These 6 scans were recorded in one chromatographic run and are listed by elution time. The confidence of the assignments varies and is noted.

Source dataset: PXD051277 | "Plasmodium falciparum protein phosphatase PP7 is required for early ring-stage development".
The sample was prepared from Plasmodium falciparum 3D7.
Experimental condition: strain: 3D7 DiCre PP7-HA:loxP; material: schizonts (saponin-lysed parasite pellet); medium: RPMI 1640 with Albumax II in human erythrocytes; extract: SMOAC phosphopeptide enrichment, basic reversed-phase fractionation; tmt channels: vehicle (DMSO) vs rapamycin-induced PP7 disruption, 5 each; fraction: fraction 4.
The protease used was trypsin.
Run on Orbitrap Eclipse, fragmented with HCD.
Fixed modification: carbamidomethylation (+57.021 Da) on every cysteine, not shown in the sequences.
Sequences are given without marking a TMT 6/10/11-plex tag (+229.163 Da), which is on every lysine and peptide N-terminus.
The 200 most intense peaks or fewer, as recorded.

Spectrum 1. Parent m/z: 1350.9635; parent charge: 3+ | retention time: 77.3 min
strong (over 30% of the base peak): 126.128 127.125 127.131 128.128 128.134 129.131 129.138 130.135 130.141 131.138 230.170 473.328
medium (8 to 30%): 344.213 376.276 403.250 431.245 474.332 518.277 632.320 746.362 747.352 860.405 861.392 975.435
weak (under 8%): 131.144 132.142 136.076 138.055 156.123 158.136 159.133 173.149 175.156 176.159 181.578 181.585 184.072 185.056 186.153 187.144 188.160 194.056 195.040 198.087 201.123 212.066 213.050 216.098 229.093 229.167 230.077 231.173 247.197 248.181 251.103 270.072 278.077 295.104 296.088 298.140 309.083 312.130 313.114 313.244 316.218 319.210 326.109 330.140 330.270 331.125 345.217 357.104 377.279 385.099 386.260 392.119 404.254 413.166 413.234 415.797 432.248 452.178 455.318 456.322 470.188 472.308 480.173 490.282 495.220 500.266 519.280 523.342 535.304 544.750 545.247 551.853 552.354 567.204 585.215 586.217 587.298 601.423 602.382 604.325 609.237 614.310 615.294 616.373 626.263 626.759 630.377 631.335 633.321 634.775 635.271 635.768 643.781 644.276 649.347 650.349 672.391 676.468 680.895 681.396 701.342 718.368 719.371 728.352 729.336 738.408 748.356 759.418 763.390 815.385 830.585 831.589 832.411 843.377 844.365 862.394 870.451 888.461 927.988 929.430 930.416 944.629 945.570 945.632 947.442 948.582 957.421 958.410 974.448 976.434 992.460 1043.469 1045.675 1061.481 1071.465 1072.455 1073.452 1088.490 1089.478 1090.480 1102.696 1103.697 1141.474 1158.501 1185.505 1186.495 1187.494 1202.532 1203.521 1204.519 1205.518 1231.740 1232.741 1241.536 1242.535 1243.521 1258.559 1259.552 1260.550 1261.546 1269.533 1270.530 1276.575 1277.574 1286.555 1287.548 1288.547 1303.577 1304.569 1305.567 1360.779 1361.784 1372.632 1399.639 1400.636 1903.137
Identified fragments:
| m/z | ion |
|---|---|
| 376.28 | y1 +K |
| 473.33 | y2 +P |
| 830.59 | y3 +K |
| 415.80 | y3++ |
| 944.63 | y4 +N |
| 1045.68 | y5 +T |
| 523.34 | y5++ |
| 1102.70 | y6 +G |
| 551.85 | y6++ |
| 1231.74 | y7 +E |
| 616.37 | y7++ |
| 1360.78 | y8 +E |
| 680.90 | y8++ |
| 738.41 | y9++ +D |
| 344.21 | b1 +N |
| 431.25 | b2 +S |
| 518.28 | b3 +S |
| 632.32 | b4 +N |
| 746.36 | b5 +N |
| 860.41 | b6 +N |
| 974.45 | b7 +N |
| 1088.49 | b8 +N |
| 1202.53 | b9 +N |
| 1303.58 | b10 +T |
| 455.32 | y2-H2O |
| 413.23 | b2-H2O |
| 500.27 | b3-H2O |
| 614.31 | b4-H2O |
| 615.29 | b4-NH3 |
| 728.35 | b5-H2O |
| 729.34 | b5-NH3 |
| 843.38 | b6-NH3 |
| 957.42 | b7-NH3 |
| 1071.47 | b8-NH3 |
| 1185.51 | b9-NH3 |
| 1286.56 | b10-NH3 |
| 1399.64 | b11-NH3 |
| 316.22 | a1 |
| 403.25 | a2 |
| 490.28 | a3 |
| 604.33 | a4 |
| 718.37 | a5 |
| 832.41 | a6 |
| 198.09 | int. NT-H2O |
| 201.12 | int. IS |
| 216.10 | int. NT |
| 229.09 | int. NN |
| 230.08 | int. ND |
| 312.13 | int. NNT-H2O |
| 313.11 | int. TND-H2O |
| 330.14 | int. NNT |
| 331.13 | int. TND |
| 472.31 | int. NK |
| 630.38 | int. GTNK |
| 136.08 | Y immonium |
| 230.17 | cleaved tag |
| 126.13 | reporter ion |
| 127.13 | reporter ion |
| 127.13 | reporter ion |
| 128.13 | reporter ion |
| 128.13 | reporter ion |
| 129.13 | reporter ion |
| 129.14 | reporter ion |
| 130.14 | reporter ion |
| 130.14 | reporter ion |
| 131.14 | reporter ion |
| 131.14 | reporter ion |
| 132.14 | reporter ion 13C |
| 231.17 | cleaved tag 13C |
| 345.22 | b1 13C |
| 377.28 | y1 13C |
| 404.25 | a2 13C |
| 432.25 | b2 13C |
| 456.32 | y2-H2O 13C |
| 474.33 | y2 13C |
| 519.28 | b3 13C |
| 552.35 | y6++ 13C |
| 633.32 | b4 13C |
| 681.40 | y8++ 13C |
| 719.37 | a5 13C |
| 831.59 | y3 13C |
| 945.63 | y4 13C |
| 1103.70 | y6 13C |
| 1232.74 | y7 13C |
| 1287.55 | b10-NH3 13C |
| 1288.55 | b10-NH3 13C2 |
| 1361.78 | y8 13C |
| 1400.64 | b11-NH3 13C |
Peptide candidates: {"NSSNNNNNNTIVDISDGDY[+79.9663]TNDEEGTNKPK": 0.55, "NSSNNNNNNTIVDIS[+79.9663]DGDYTNDEEGTNKPK": 0.20, "NSSNNNNNNTIVDISDGDYT[+79.9663]NDEEGTNKPK": 0.10, "NSSNNNNNNT[+79.9663]IVDISDGDYTNDEEGTNKPK": 0.10}
Protein's organism: Plasmodium falciparum
Neutral mass: 4049.869 Da

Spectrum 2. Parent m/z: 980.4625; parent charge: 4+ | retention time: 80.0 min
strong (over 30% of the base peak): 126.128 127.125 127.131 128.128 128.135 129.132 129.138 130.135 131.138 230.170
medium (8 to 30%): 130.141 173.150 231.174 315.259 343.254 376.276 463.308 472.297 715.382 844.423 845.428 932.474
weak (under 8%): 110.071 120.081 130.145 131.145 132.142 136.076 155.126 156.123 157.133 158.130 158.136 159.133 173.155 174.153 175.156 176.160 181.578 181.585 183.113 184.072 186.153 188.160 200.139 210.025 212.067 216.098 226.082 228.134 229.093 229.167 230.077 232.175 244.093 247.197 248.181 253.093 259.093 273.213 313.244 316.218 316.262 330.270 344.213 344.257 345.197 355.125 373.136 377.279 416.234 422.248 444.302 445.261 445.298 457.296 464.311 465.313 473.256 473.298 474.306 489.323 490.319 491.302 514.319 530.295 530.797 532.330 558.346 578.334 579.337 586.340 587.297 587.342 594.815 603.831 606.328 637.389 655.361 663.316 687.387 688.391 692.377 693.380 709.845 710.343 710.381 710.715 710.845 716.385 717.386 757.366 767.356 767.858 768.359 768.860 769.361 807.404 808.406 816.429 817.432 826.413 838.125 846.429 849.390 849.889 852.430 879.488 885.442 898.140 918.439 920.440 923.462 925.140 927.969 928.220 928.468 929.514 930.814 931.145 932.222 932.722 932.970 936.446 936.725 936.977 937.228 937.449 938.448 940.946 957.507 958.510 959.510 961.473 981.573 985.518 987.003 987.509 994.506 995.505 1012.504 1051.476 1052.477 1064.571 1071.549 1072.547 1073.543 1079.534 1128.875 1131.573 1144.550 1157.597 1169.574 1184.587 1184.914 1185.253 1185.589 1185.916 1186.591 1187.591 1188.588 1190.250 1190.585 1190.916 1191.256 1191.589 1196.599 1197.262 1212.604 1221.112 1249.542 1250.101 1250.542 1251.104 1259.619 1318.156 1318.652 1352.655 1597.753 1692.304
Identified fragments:
| m/z | ion |
|---|---|
| 376.28 | y1 +K |
| 463.31 | y2 +S |
| 578.33 | y3 +D |
| 692.38 | y4 +N |
| 807.40 | y5 +D |
| 936.45 | y6 +E |
| 343.25 | b1 +I |
| 472.30 | b2 +E |
| 586.34 | b3 +N |
| 715.38 | b4 +E |
| 844.42 | b5 +E |
| 957.51 | b6 +L |
| 1071.55 | b7 +N |
| 1185.59 | b8 +N |
| 445.30 | y2-H2O |
| 918.44 | y6-H2O |
| 826.41 | b5-H2O |
| 1597.75 | b12-H3PO4 |
| 315.26 | a1 |
| 444.30 | a2 |
| 558.35 | a3 |
| 687.39 | a4 |
| 816.43 | a5 |
| 929.51 | a6 |
| 1157.60 | a8 |
| 355.13 | int. ENE-H2O |
| 373.14 | int. ENE |
| 136.08 | Y immonium |
| 230.17 | cleaved tag |
| 126.13 | reporter ion |
| 127.13 | reporter ion |
| 127.13 | reporter ion |
| 128.13 | reporter ion |
| 128.14 | reporter ion |
| 129.13 | reporter ion |
| 129.14 | reporter ion |
| 130.14 | reporter ion |
| 130.14 | reporter ion |
| 130.15 | reporter ion |
| 131.14 | reporter ion |
| 131.15 | reporter ion |
| 132.14 | reporter ion 13C |
| 231.17 | cleaved tag 13C |
| 232.18 | cleaved tag 13C2 |
| 316.26 | a1 13C |
| 344.26 | b1 13C |
| 377.28 | y1 13C |
| 464.31 | y2 13C |
| 465.31 | y2 13C2 |
| 473.30 | b2 13C |
| 579.34 | y3 13C |
| 587.34 | b3 13C |
| 688.39 | a4 13C |
| 693.38 | y4 13C |
| 716.39 | b4 13C |
| 717.39 | b4 13C2 |
| 808.41 | y5 13C |
| 817.43 | a5 13C |
| 845.43 | b5 13C |
| 846.43 | b5 13C2 |
| 958.51 | b6 13C |
| 959.51 | b6 13C2 |
| 1072.55 | b7 13C |
| 1073.54 | b7 13C2 |
| 1186.59 | b8 13C |
| 1187.59 | b8 13C2 |
| 1188.59 | b8 13C3 |
Peptide candidates: {"IENEELNNVES[+79.9663]DKYKS[+79.9663]ENEDNDSK": 0.45, "IENEELNNVES[+79.9663]DKY[+79.9663]KSENEDNDSK": 0.30, "IENEELNNVESDKY[+79.9663]KS[+79.9663]ENEDNDSK": 0.25}
Neutral mass: 3917.821 Da

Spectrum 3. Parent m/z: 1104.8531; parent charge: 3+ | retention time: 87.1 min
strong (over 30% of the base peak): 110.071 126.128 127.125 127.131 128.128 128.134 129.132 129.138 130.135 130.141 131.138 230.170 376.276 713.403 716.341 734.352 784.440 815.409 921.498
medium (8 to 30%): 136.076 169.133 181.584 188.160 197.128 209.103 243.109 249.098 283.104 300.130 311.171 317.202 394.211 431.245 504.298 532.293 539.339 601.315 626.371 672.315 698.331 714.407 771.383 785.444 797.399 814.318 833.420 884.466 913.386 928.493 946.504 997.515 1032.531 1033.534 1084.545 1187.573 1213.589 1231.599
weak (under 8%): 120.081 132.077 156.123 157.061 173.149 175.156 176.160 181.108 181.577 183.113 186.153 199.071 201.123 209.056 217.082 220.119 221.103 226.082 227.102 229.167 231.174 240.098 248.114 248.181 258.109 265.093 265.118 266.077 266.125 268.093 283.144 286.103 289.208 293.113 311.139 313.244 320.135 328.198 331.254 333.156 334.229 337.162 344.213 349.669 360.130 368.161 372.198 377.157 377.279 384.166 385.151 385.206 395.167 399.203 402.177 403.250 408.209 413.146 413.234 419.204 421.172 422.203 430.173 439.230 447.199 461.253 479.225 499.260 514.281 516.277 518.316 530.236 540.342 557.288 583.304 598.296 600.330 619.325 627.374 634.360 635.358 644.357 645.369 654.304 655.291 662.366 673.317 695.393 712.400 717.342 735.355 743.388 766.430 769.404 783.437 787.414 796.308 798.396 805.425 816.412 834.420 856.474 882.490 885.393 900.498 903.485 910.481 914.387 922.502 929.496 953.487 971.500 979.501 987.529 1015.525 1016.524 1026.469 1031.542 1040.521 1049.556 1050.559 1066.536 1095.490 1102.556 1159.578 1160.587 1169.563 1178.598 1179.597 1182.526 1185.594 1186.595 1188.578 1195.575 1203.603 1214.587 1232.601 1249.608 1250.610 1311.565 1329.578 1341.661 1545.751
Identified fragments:
| m/z | ion |
|---|---|
| 376.28 | y1 +K |
| 539.34 | y2 +Y |
| 626.37 | y3 +S |
| 713.40 | y4 +S |
| 784.44 | y5 +A |
| 921.50 | y6 +H |
| 461.25 | y6++ |
| 1049.56 | y7 +Q |
| 1178.60 | y8 +E |
| 1341.66 | y9 +Y |
| 1545.75 | y11 +GF |
| 317.20 | b1 +S |
| 431.25 | b2 +N |
| 532.29 | b3 +T |
| 814.32 | b5 +S[+79.9663]D |
| 913.39 | b6 +V |
| 1026.47 | b7 +L |
| 1329.58 | b10 +SSE |
| 695.39 | y4-H2O |
| 766.43 | y5-H2O |
| 903.49 | y6-H2O |
| 1031.54 | y7-H2O |
| 1032.53 | y7-NH3 |
| 516.28 | y7-H2O++ |
| 1160.59 | y8-H2O |
| 413.23 | b2-H2O |
| 514.28 | b3-H2O |
| 601.32 | b4-H3PO4 |
| 716.34 | b5-H3PO4 |
| 796.31 | b5-H2O |
| 815.41 | b6-H3PO4 |
| 928.49 | b7-H3PO4 |
| 1015.53 | b8-H3PO4 |
| 1095.49 | b8-H2O |
| 1102.56 | b9-H3PO4 |
| 1182.53 | b9-H2O |
| 1231.60 | b10-H3PO4 |
| 1311.57 | b10-H2O |
| 289.21 | a1 |
| 403.25 | a2 |
| 504.30 | a3 |
| 885.39 | a6 |
| 169.13 | int. PV-CO |
| 181.11 | int. HA-CO |
| 183.11 | int. LS-H2O |
| 197.13 | int. PV |
| 199.07 | int. SE-H2O |
| 201.12 | int. LS |
| 209.10 | int. HA |
| 217.08 | int. SE |
| 227.10 | int. EP |
| 240.10 | int. EQ-H2O |
| 243.11 | int. NQ |
| 258.11 | int. EQ |
| 265.12 | int. YE-CO |
| 266.13 | int. QH |
| 283.14 | int. FY-CO |
| 293.11 | int. YE |
| 300.13 | int. NQG |
| 311.14 | int. FY |
| 311.17 | int. PVN |
| 333.16 | int. QGF |
| 337.16 | int. QHA |
| 368.16 | int. GFY |
| 377.16 | int. EQH-H2O |
| 395.17 | int. EQH |
| 421.17 | int. YEQ |
| 439.23 | int. PVNQ |
| 447.20 | int. NQGF |
| 110.07 | H immonium |
| 120.08 | F immonium |
| 136.08 | Y immonium |
| 230.17 | cleaved tag |
| 126.13 | reporter ion |
| 127.13 | reporter ion |
| 127.13 | reporter ion |
| 128.13 | reporter ion |
| 128.13 | reporter ion |
| 129.13 | reporter ion |
| 129.14 | reporter ion |
| 130.14 | reporter ion |
| 130.14 | reporter ion |
| 131.14 | reporter ion |
| 231.17 | cleaved tag 13C |
| 377.28 | y1 13C |
| 540.34 | y2 13C |
| 627.37 | y3 13C |
| 714.41 | y4 13C |
| 717.34 | b5-H3PO4 13C |
| 785.44 | y5 13C |
| 816.41 | b6-H3PO4 13C |
| 914.39 | b6 13C |
| 922.50 | y6 13C |
| 929.50 | b7-H3PO4 13C |
| 1016.52 | b8-H3PO4 13C |
| 1033.53 | y7-NH3 13C |
| 1050.56 | y7 13C |
| 1179.60 | y8 13C |
| 1232.60 | b10-H3PO4 13C |
Peptide candidates: {"SNTS[+79.9663]DVLSSEPVNQGFYEQHASSYK": 0.98}
Chemical formula: C135[13C]8H217N34[15N]2O52P
Protein's organism: Plasmodium falciparum
Neutral mass: 3311.537 Da
Residues whose order the peaks leave open: S4-D5, S8-E10, P11-Q14, G15-F16

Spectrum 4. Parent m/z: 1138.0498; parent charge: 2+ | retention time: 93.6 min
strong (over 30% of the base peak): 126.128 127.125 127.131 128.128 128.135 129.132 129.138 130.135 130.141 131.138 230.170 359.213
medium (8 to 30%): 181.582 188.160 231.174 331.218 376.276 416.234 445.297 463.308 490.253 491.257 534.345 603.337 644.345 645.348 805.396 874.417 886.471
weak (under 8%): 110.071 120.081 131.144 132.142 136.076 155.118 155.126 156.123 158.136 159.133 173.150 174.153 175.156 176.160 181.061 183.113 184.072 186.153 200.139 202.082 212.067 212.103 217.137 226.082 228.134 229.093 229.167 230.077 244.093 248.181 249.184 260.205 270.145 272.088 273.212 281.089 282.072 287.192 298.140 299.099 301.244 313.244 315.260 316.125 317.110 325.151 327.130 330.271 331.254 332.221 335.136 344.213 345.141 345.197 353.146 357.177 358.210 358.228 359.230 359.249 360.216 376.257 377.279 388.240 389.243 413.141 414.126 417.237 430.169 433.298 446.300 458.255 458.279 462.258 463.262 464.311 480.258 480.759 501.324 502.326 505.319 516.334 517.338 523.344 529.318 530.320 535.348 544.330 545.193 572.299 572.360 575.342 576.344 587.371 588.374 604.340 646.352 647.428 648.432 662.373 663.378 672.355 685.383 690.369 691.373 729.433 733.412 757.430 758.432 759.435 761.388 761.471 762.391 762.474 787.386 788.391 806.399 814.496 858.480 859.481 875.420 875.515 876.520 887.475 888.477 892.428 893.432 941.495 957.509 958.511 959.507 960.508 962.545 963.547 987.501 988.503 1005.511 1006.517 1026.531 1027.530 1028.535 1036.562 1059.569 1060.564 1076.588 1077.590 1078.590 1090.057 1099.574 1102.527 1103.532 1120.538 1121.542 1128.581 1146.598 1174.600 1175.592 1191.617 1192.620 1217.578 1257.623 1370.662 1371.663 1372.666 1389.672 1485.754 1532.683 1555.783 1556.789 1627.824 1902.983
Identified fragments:
| m/z | ion |
|---|---|
| 376.28 | y1 +K |
| 463.31 | y2 +S |
| 534.35 | y3 +A |
| 647.43 | y4 +I |
| 761.47 | y5 +N |
| 875.52 | y6 +N |
| 962.55 | y7 +S |
| 1076.59 | y8 +N |
| 359.21 | b1 +E |
| 490.25 | b2 +M |
| 603.34 | b3 +L |
| 690.37 | b4 +S |
| 805.40 | b5 +D |
| 359.25 | y1-NH3 |
| 445.30 | y2-H2O |
| 516.33 | y3-H2O |
| 858.48 | y6-NH3 |
| 1059.57 | y8-NH3 |
| 672.36 | b4-H2O |
| 787.39 | b5-H2O |
| 874.42 | b6-H3PO4 |
| 987.50 | b7-H3PO4 |
| 331.22 | a1 |
| 462.26 | a2 |
| 575.34 | a3 |
| 662.37 | a4 |
| 316.13 | int. NNS |
| 430.17 | int. NNSN |
| 230.17 | cleaved tag |
| 126.13 | reporter ion |
| 127.13 | reporter ion |
| 127.13 | reporter ion |
| 128.13 | reporter ion |
| 128.14 | reporter ion |
| 129.13 | reporter ion |
| 129.14 | reporter ion |
| 130.14 | reporter ion |
| 130.14 | reporter ion |
| 131.14 | reporter ion |
| 131.14 | reporter ion |
| 132.14 | reporter ion 13C |
| 231.17 | cleaved tag 13C |
| 332.22 | a1 13C |
| 360.22 | b1 13C |
| 377.28 | y1 13C |
| 446.30 | y2-H2O 13C |
| 463.26 | a2 13C |
| 464.31 | y2 13C |
| 491.26 | b2 13C |
| 517.34 | y3-H2O 13C |
| 535.35 | y3 13C |
| 576.34 | a3 13C |
| 604.34 | b3 13C |
| 648.43 | y4 13C |
| 663.38 | a4 13C |
| 691.37 | b4 13C |
| 762.47 | y5 13C |
| 788.39 | b5-H2O 13C |
| 806.40 | b5 13C |
| 859.48 | y6-NH3 13C |
| 875.42 | b6-H3PO4 13C |
| 876.52 | y6 13C |
| 963.55 | y7 13C |
| 988.50 | b7-H3PO4 13C |
| 1060.56 | y8-NH3 13C |
| 1077.59 | y8 13C |
| 1078.59 | y8 13C2 |
Peptide candidates: {"EMLSDS[+79.9663]LNNSNNIASK": 0.70, "EMLSDSLNNS[+79.9663]NNIASK": 0.20}
Protein's organism: Plasmodium falciparum
Neutral mass: 2274.085 Da

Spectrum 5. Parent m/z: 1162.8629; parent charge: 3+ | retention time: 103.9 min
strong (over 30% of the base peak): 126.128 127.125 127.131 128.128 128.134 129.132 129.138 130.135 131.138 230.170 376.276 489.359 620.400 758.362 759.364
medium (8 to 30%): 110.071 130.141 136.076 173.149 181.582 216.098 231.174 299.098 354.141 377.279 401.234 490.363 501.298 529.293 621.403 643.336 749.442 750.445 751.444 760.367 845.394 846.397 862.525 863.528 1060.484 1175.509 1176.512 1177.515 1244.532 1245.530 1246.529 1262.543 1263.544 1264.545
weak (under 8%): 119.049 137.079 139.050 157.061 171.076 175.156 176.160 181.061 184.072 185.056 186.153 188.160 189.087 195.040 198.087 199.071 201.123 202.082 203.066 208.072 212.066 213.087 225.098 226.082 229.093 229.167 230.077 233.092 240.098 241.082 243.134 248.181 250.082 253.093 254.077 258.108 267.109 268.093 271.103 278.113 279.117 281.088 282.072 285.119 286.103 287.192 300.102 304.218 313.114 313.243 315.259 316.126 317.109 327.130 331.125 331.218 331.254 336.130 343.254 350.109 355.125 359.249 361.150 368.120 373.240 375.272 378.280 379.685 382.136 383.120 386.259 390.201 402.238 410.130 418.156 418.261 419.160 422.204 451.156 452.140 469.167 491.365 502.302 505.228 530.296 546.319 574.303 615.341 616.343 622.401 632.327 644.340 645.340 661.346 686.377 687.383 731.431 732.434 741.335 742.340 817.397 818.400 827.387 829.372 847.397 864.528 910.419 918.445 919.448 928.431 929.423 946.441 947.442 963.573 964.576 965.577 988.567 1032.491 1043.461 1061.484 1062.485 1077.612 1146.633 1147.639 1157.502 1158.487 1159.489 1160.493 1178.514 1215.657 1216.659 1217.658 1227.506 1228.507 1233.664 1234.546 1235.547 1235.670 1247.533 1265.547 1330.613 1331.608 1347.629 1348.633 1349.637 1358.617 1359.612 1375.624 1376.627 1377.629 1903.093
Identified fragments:
| m/z | ion |
|---|---|
| 376.28 | y1 +K |
| 489.36 | y2 +L |
| 620.40 | y3 +M |
| 749.44 | y4 +E |
| 862.53 | y5 +L |
| 963.57 | y6 +T |
| 1077.61 | y7 +N |
| 287.19 | b1 +G |
| 401.23 | b2 +N |
| 529.29 | b3 +Q |
| 643.34 | b4 +N |
| 758.36 | b5 +D |
| 845.39 | b6 +S |
| 946.44 | b7 +T |
| 1060.48 | b8 +N |
| 1175.51 | b9 +D |
| 1262.54 | b10 +S |
| 1375.62 | b11 +I |
| 359.25 | y1-NH3 |
| 731.43 | y4-H2O |
| 1146.63 | y8-H2O |
| 1233.66 | y9-H3PO4 |
| 741.34 | b5-NH3 |
| 827.39 | b6-H2O |
| 928.43 | b7-H2O |
| 929.42 | b7-NH3 |
| 1043.46 | b8-NH3 |
| 1157.50 | b9-H2O |
| 1158.49 | b9-NH3 |
| 1244.53 | b10-H2O |
| 373.24 | a2 |
| 501.30 | a3 |
| 615.34 | a4 |
| 817.40 | a6 |
| 918.45 | a7 |
| 1032.49 | a8 |
| 1234.55 | a10 |
| 1347.63 | a11 |
| 171.08 | int. ST-H2O |
| 184.07 | int. SN-H2O |
| 185.06 | int. DS-H2O |
| 189.09 | int. ST |
| 198.09 | int. TN-H2O |
| 201.12 | int. SI |
| 202.08 | int. SN |
| 203.07 | int. DS |
| 216.10 | int. TN |
| 229.09 | int. NN |
| 230.08 | int. ND |
| 243.13 | int. LE |
| 278.11 | int. YN |
| 299.10 | int. NDS-H2O |
| 313.11 | int. TND-H2O |
| 316.13 | int. SNN |
| 317.11 | int. NDS |
| 331.13 | int. TND |
| 418.16 | int. NDST |
| 136.08 | Y immonium |
| 230.17 | cleaved tag |
| 126.13 | reporter ion |
| 127.13 | reporter ion |
| 127.13 | reporter ion |
| 128.13 | reporter ion |
| 128.13 | reporter ion |
| 129.13 | reporter ion |
| 129.14 | reporter ion |
| 130.14 | reporter ion |
| 130.14 | reporter ion |
| 131.14 | reporter ion |
| 137.08 | Y immonium 13C |
| 231.17 | cleaved tag 13C |
| 279.12 | int. YN 13C |
| 300.10 | int. NDS-H2O 13C |
| 377.28 | y1 13C |
| 378.28 | y1 13C2 |
| 402.24 | b2 13C |
| 419.16 | int. NDST 13C |
| 490.36 | y2 13C |
| 491.37 | y2 13C2 |
| 502.30 | a3 13C |
| 530.30 | b3 13C |
| 616.34 | a4 13C |
| 621.40 | y3 13C |
| 622.40 | y3 13C2 |
| 644.34 | b4 13C |
| 645.34 | b4 13C2 |
| 732.43 | y4-H2O 13C |
| 742.34 | b5-NH3 13C |
| 750.45 | y4 13C |
| 751.44 | y4 13C2 |
| 759.36 | b5 13C |
| 760.37 | b5 13C2 |
| 818.40 | a6 13C |
| 846.40 | b6 13C |
| 847.40 | b6 13C2 |
| 919.45 | a7 13C |
| 947.44 | b7 13C |
| 964.58 | y6 13C |
| 965.58 | y6 13C2 |
| 1061.48 | b8 13C |
| 1062.49 | b8 13C2 |
| 1147.64 | y8-H2O 13C |
| 1159.49 | b9-NH3 13C |
| 1160.49 | b9-NH3 13C2 |
| 1176.51 | b9 13C |
| 1177.52 | b9 13C2 |
| 1178.51 | b9 13C3 |
| 1235.55 | a10 13C |
| 1263.54 | b10 13C |
| 1264.55 | b10 13C2 |
| 1265.55 | b10 13C3 |
| 1376.63 | b11 13C |
| 1377.63 | b11 13C2 |
Peptide candidates: {"GNQNDSTNDSIYNTSSNNS[+79.9663]SNTLEMLK": 0.25, "GNQNDSTNDSIYNTSSNNSS[+79.9663]NTLEMLK": 0.25, "GNQNDSTNDSIYNTS[+79.9663]SNNSSNTLEMLK": 0.15, "GNQNDSTNDSIYNTSS[+79.9663]NNSSNTLEMLK": 0.15}
Neutral mass: 3485.567 Da

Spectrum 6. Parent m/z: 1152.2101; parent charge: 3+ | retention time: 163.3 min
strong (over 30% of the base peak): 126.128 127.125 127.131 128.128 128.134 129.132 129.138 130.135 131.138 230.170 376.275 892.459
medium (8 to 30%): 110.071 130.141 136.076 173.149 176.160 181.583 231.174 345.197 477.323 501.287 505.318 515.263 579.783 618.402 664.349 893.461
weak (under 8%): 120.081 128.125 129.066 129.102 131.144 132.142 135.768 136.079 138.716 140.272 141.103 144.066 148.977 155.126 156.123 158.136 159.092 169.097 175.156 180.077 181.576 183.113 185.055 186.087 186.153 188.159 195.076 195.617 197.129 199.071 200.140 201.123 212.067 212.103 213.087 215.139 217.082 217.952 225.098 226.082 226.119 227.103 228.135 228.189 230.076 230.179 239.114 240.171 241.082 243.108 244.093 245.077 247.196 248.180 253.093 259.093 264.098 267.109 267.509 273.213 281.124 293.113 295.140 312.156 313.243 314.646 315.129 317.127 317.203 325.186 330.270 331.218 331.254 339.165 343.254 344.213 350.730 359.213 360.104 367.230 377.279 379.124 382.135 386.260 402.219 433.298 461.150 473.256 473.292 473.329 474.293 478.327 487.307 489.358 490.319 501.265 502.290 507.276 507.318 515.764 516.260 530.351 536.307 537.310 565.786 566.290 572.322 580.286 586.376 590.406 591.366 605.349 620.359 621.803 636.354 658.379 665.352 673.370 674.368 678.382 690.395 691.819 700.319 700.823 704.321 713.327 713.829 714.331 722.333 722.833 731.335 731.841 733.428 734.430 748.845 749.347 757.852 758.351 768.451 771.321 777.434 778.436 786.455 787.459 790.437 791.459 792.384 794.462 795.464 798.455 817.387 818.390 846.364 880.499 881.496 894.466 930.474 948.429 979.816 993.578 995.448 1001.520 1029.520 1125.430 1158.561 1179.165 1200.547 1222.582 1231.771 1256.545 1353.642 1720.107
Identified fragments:
| m/z | ion |
|---|---|
| 376.28 | y1 +K |
| 505.32 | y2 +E |
| 618.40 | y3 +L |
| 733.43 | y4 +D |
| 880.50 | y5 +F |
| 993.58 | y6 +L |
| 345.20 | b1 +D |
| 402.22 | b2 +G |
| 501.29 | b3 +V |
| 664.35 | b4 +Y |
| 777.43 | b5 +L |
| 892.46 | b6 +D |
| 1029.52 | b7 +H |
| 515.26 | b7++ |
| 1158.56 | b8 +E |
| 579.78 | b8++ |
| 771.32 | b11++ +TS[+79.9663]D |
| 487.31 | y2-H2O |
| 722.33 | b11-H3PO4++ |
| 757.85 | b12-H3PO4++ |
| 317.20 | a1 |
| 473.29 | a3 |
| 636.35 | a4 |
| 1001.52 | a7 |
| 199.07 | int. TD-H2O |
| 217.08 | int. TD |
| 225.10 | int. DH-CO |
| 239.11 | int. HE-CO |
| 245.08 | int. DE |
| 253.09 | int. DH |
| 267.11 | int. HE |
| 360.10 | int. DED |
| 382.14 | int. DHE |
| 461.15 | int. TDED |
| 110.07 | H immonium |
| 120.08 | F immonium |
| 136.08 | Y immonium |
| 230.17 | cleaved tag |
| 126.13 | reporter ion |
| 127.13 | reporter ion |
| 127.13 | reporter ion |
| 128.13 | reporter ion |
| 128.13 | reporter ion |
| 128.13 | reporter ion |
| 129.13 | reporter ion |
| 129.14 | reporter ion |
| 130.14 | reporter ion |
| 130.14 | reporter ion |
| 131.14 | reporter ion |
| 131.14 | reporter ion |
| 132.14 | reporter ion 13C |
| 231.17 | cleaved tag 13C |
| 377.28 | y1 13C |
| 474.29 | a3 13C |
| 502.29 | b3 13C |
| 515.76 | b7++ 13C |
| 580.29 | b8++ 13C |
| 665.35 | b4 13C |
| 722.83 | b11-H3PO4++ 13C |
| 734.43 | y4 13C |
| 758.35 | b12-H3PO4++ 13C |
| 778.44 | b5 13C |
| 881.50 | y5 13C |
| 893.46 | b6 13C |
| 894.47 | b6 13C2 |
Peptide candidates: {"DGVYLDHETS[+79.9663]DALYTDEDLLFDLEK": 0.45, "DGVYLDHET[+79.9663]SDALYTDEDLLFDLEK": 0.45, "DGVYLDHETSDALY[+79.9663]TDEDLLFDLEK": 0.05}
Protein's organism: Plasmodium falciparum
Neutral mass: 3453.608 Da